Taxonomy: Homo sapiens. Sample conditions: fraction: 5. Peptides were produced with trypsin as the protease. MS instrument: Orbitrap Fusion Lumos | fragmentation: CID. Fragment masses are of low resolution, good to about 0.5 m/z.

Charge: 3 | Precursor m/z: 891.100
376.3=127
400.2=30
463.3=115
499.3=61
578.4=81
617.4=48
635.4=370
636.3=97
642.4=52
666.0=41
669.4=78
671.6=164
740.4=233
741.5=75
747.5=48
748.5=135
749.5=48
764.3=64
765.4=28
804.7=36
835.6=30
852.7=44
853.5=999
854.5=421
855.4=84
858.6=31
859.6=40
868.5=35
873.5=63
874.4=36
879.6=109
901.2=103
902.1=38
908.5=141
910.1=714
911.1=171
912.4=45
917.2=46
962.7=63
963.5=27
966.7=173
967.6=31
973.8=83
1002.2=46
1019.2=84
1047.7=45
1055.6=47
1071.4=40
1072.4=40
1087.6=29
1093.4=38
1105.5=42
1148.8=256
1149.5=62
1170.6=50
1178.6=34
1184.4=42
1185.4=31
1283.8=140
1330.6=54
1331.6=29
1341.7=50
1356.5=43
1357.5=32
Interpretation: (tmt)-GPDGLALPNNYC(cam)DFC(cam)LGDSK(tmt)
Estimated confidence: very high, 99%
Mods: a TMT 6/10/11-plex tag on the N-terminus, carbamidomethylation on C12, carbamidomethylation on C15 and a TMT 6/10/11-plex tag on K20; Elemental formula: C110[13C]8H181N27[15N]2O37S2; Calculated monoisotopic mass: 2670.2824 Da; Bond coverage: 14 of 19; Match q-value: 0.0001; Neutral mass: 2670.278 Da
Peak labels:
376.3  y1
463.3  y2
578.4  y3
635.4  y4
748.5  y5
908.5  y6
1055.6  y7
1170.6  y8
1330.6  y9
666.0  y9^2+
747.5  y10^2+
910.1  y13^2+
966.7  y14^2+
1002.2  y15^2+
499.3  b3
669.4  b5
740.4  b6
853.5  b7
1178.6  b10
1341.7  b11
671.6  b11^2+
1019.2  b16^2+
1148.8  b19^2+
617.4  y4-18
901.2  y13-18^2+
835.6  b7-18
873.5  b14-18^2+
636.3  y4 13C
741.5  b6 13C
749.5  y5 13C
854.5  b7 13C
1331.6  y9 13C